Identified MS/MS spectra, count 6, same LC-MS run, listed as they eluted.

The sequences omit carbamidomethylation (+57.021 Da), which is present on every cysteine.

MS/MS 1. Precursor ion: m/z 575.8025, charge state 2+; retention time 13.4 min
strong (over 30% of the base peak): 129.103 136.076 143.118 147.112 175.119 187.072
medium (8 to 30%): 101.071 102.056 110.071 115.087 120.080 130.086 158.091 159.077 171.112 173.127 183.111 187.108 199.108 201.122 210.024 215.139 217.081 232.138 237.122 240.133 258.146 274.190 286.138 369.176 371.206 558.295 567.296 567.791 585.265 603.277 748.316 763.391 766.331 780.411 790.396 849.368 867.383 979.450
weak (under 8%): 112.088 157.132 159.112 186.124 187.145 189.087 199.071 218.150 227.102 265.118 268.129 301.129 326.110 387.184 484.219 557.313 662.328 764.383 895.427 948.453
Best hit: RVDGFVQSSR
Est. probability: 90%
Molecular formula: C48H79N17O16
Mass error: +1.2 ppm
Source protein: Thioredoxin-like protein CXXS1 (CXXS1, Q8LDI5)
Order not shown by the fragments: R1-V2, G4-S9
Fragment matches: 101.071 [Q immonium], 112.088 [R-NH3 immonium], 120.080 [F immonium], 158.091 [y1-NH3], 175.119 [y1], 371.206 [b3], 558.295 [y5-H2O], 567.296 [prec-NH3(2+)], 780.411 [y7], 895.427 [y8]

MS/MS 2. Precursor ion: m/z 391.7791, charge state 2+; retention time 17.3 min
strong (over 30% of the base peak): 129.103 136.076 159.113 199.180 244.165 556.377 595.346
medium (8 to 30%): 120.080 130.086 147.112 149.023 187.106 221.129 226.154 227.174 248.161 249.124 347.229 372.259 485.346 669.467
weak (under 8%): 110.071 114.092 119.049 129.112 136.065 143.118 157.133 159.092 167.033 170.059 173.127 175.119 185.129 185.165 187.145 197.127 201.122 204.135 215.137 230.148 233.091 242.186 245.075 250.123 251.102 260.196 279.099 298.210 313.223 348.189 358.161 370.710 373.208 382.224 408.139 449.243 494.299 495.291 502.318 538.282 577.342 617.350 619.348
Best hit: LLALKPK
Est. probability: 99%
Molecular formula: C38H71N9O8
Mass error: +1.4 ppm
Order not shown by the fragments: none
Fragment matches: 129.103 [y1-H2O], 130.086 [y1-NH3], 147.112 [y1], 199.180 [a2], 226.154 [y2-H2O], 227.174 [b2], 244.165 [y2], 298.210 [b3], 313.223 [int(ALK)], 372.259 [y3], 485.346 [y4], 556.377 [y5], 669.467 [y6]

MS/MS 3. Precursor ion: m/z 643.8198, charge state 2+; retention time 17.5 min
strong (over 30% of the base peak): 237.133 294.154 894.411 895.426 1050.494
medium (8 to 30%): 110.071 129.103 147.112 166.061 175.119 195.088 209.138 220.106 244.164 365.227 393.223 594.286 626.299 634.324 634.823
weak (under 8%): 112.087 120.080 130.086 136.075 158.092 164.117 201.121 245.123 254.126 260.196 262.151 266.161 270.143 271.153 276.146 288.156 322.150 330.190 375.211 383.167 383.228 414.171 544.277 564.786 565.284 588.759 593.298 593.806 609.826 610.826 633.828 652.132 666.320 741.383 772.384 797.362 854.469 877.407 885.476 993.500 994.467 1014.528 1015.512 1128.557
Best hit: VHGVPMSTATMR
Est. probability: 99%
Molecular formula: C53H91N17O16S2
Mass error: -1.6 ppm
Order not shown by the fragments: S7-M11
Fragment matches: 110.071 [H immonium], 112.087 [R-NH3 immonium], 158.092 [y1-NH3], 175.119 [y1], 195.088 [int(HG)], 209.138 [a2], 237.133 [b2], 266.161 [a3], 276.146 [b3-H2O], 294.154 [b3], 365.227 [a4], 375.211 [b4-H2O], 393.223 [b4], 594.286 [y11(2+)], 634.823 [prec-H2O(2+)], 666.320 [y6], 797.362 [y7], 894.411 [y8], 1050.494 [y10]

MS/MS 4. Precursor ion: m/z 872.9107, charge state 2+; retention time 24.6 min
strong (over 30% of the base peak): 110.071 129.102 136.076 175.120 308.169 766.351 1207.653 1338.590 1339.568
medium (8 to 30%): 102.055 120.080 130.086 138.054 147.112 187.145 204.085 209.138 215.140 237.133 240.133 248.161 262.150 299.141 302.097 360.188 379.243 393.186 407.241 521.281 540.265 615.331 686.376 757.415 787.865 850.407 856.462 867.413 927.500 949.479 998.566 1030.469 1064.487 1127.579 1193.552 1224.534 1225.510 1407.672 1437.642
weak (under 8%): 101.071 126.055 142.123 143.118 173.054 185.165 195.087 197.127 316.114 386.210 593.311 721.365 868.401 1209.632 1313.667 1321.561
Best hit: LGHVNCDVEQSIMSR
Est. probability: 99%
Molecular formula: C70H117N23O25S2
Mass error: +2.1 ppm
Source protein: Protein disulfide-isomerase 2-3 (PDIL2-3, O48773)
Order not shown by the fragments: L1-G2, S11-I12
Fragment matches: 101.071 [Q immonium], 102.055 [E immonium], 110.071 [H immonium], 143.118 [a2], 175.120 [y1], 262.150 [y2], 308.169 [b3], 379.243 [a4], 393.186 [y3], 407.241 [b4], 521.281 [b5], 593.311 [y5], 721.365 [y6], 787.865 [y13(2+)], 850.407 [y7], 949.479 [y8], 1064.487 [y9], 1224.534 [y10], 1321.561 [y11-NH3], 1338.590 [y11], 1437.642 [y12]

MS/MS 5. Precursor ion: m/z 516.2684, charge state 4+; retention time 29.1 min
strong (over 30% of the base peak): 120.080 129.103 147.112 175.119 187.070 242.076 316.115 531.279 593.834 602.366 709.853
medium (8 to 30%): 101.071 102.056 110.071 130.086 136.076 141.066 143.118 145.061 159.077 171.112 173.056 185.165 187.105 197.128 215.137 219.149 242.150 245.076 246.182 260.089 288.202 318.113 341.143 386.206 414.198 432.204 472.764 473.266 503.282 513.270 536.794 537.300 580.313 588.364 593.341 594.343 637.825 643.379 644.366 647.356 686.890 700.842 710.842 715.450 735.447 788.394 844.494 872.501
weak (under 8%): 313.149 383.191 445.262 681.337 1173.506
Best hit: KTSDVIGSDEGTHFTLQVK
Est. probability: 99%
Molecular formula: C89H144N24O32
Mass error: +3.2 ppm
Order not shown by the fragments: K1-D4, E10-T12, T15-Q17
Fragment matches: 101.071 [Q immonium], 102.056 [E immonium], 110.071 [H immonium], 120.080 [F immonium], 129.103 [y1-H2O], 130.086 [y1-NH3], 147.112 [y1], 242.076 [int(GSD-H2O)], 246.182 [y2], 260.089 [int(GSD)], 414.198 [b4-H2O], 432.204 [b4], 503.282 [a5], 513.270 [b5-H2O], 531.279 [b5], 580.313 [y10(2+)], 588.364 [y5], 637.825 [y11(2+)], 644.366 [b6], 681.337 [y12(2+)], 700.842 [y13-H2O(2+)], 709.853 [y13(2+)], 735.447 [y6], 872.501 [y7], 1173.506 [b12-NH3]
Likely also present: ADEISNIIR [z=2] - 175.119 [y1], 187.070 [b2], 288.202 [y2], 316.115 [b3], 602.366 [y5], 715.450 [y6], 844.494 [y7]

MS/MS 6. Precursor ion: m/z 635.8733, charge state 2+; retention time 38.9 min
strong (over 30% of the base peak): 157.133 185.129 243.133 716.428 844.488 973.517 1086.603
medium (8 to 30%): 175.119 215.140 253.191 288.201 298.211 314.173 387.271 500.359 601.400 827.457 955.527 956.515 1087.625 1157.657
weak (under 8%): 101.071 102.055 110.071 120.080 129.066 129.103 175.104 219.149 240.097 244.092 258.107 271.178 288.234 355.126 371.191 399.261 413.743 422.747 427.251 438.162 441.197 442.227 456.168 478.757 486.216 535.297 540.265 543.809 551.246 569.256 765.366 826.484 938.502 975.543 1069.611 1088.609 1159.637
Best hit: LALEQDTLVIR
Est. probability: 99%
Molecular formula: C56H99N15O18
Mass error: +2.2 ppm
Source protein: 23.6 kDa heat shock protein, mitochondrial (HSP23.6, Q96331)
Order not shown by the fragments: none
Fragment matches: 101.071 [Q immonium], 102.055 [E immonium], 157.133 [a2], 175.119 [y1], 185.129 [b2], 215.140 [int(TL)], 240.097 [int(EQ-H2O)], 243.133 [int(LE)], 244.092 [int(QD)], 258.107 [int(EQ)], 271.178 [y2-NH3], 288.201 [y2], 298.211 [b3], 314.173 [int(ALE)], 371.191 [int(LEQ)], 387.271 [y3], 399.261 [a4], 413.743 [y7-H2O(2+)], 422.747 [y7(2+)], 427.251 [b4], 442.227 [int(ALEQ)], 478.757 [y8-NH3(2+)], 486.216 [int(LEQD)], 500.359 [y4], 535.297 [y9-NH3(2+)], 543.809 [y9(2+)], 601.400 [y5], 716.428 [y6], 826.484 [y7-H2O], 827.457 [y7-NH3], 844.488 [y7], 955.527 [y8-H2O], 956.515 [y8-NH3], 973.517 [y8], 1086.603 [y9], 1157.657 [y10]

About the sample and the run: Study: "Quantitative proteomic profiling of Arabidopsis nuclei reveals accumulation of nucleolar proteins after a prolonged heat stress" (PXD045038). Sample: Arabidopsis thaliana. The study asks how heat stress changes the nuclear proteome of Arabidopsis seedlings. Nuclei were isolated from 15-day-old Col-0 seedlings at 22 °C, after 37 °C for 4 h or 24 h, and after 24 h recovery at 22 °C, with three biological replicates each, and analysed by label-free quantification. The sample: strain: Col-0; material: seedling nuclei; time: 15-day-old seedlings; medium: MS medium with 1% sucrose; extract: nuclear protein extract. Digestion of the proteins employed trypsin. The instrument in this experiment was Q Exactive Plus.